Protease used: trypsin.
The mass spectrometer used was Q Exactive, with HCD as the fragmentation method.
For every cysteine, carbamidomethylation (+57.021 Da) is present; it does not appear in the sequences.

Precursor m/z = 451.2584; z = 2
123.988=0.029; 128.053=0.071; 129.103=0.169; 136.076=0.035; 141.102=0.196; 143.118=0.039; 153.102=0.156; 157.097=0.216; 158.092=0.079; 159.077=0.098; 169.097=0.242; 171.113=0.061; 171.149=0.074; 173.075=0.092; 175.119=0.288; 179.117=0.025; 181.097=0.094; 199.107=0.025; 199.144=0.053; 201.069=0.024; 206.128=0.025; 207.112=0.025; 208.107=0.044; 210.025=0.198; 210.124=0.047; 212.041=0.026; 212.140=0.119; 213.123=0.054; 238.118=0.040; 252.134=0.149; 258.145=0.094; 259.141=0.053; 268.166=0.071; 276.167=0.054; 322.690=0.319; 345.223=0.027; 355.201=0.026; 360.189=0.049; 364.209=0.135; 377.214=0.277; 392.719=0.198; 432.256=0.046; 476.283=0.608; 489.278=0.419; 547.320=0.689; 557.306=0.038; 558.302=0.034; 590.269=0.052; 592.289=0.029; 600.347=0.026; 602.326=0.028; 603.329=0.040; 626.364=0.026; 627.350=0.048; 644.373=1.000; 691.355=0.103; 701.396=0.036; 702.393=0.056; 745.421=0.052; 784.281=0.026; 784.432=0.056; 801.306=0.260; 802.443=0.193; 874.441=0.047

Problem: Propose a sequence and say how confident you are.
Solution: VGTPAVTTR (firm, 99%)

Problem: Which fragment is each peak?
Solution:
175.12: y1 +R
276.17: y2 +T
377.21: y3 +T
476.28: y4 +V
547.32: y5 +A
644.37: y6 +P
322.69: y6++
745.42: y7 +T
802.44: y8 +G
157.10: b2 +VG
258.15: b3 +T
355.20: b4 +P
158.09: y1-NH3
259.14: y2-NH3
360.19: y3-NH3
626.36: y6-H2O
627.35: y6-NH3
364.21: y7-H2O++
784.43: y8-H2O
392.72: y8-H2O++
129.10: a2
141.10: internal PA-CO
143.12: internal AV-CO
159.08: internal GT
169.10: internal PA
171.11: internal AV
181.10: internal TP-H2O
199.11: internal TP
268.17: internal PAV

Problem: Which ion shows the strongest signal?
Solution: m/z 644.373 = y6; the last 6 residues (PAVTTR), charge 1+.

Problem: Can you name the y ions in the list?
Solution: y1, y2, y3, y4, y5, y6, y7 and y8.

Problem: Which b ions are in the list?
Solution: b2, b3 and b4.